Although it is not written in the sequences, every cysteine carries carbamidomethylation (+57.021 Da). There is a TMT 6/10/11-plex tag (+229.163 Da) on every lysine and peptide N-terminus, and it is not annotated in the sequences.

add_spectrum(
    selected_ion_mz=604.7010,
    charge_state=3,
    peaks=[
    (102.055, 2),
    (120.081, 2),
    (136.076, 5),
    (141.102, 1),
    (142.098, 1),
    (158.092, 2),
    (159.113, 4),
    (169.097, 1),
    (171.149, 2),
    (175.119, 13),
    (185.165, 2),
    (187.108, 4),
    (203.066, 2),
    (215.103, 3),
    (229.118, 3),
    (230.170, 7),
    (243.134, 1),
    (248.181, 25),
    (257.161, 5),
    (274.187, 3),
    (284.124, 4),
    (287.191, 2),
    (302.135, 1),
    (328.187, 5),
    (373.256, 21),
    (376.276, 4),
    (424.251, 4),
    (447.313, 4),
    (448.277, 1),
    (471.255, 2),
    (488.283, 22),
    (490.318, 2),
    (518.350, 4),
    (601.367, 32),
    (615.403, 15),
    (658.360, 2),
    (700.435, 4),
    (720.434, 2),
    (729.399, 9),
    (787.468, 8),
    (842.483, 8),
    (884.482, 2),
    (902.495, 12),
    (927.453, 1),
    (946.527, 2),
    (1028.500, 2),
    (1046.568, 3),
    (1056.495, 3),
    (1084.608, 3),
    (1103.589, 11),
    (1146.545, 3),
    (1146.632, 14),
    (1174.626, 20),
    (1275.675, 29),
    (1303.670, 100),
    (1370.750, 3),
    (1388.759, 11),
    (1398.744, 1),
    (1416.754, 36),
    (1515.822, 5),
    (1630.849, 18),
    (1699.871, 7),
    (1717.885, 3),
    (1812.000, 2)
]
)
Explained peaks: 376.276 y1, 447.313 y2, 518.350 y3, 615.403 y4, 658.360 b4, 729.399 b5, 842.483 b6, 1084.608 b8, 102.055 immonium E, 230.170 tag ion
Proposed sequence: EELGALLEIPAAK
Match probability: 0.90
Modifications: only the fixed ones
Molecular formula: C77[13C]8H144N16[15N]2O24
Calculated mass: 1811.0810 Da
Explained intensity: 11%
Bonds covered: 8 of 12
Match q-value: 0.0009
Measured neutral mass: 1811.081 Da
Stretches of unproven order: E1-G4, L7-E8

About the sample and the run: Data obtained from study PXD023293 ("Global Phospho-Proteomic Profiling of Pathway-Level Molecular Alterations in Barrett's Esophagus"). The sample material stems from Homo sapiens. Experimental condition: material: esophageal biopsy; multiplexed: Barrett's esophagus, paired adjacent normal and non-Barrett's control biopsies. Proteolysis was carried out with trypsin. Acquired on Q Exactive HF-X. The peak lists were processed by MaxQuant, which moves fragments of known charge to their 1+ m/z.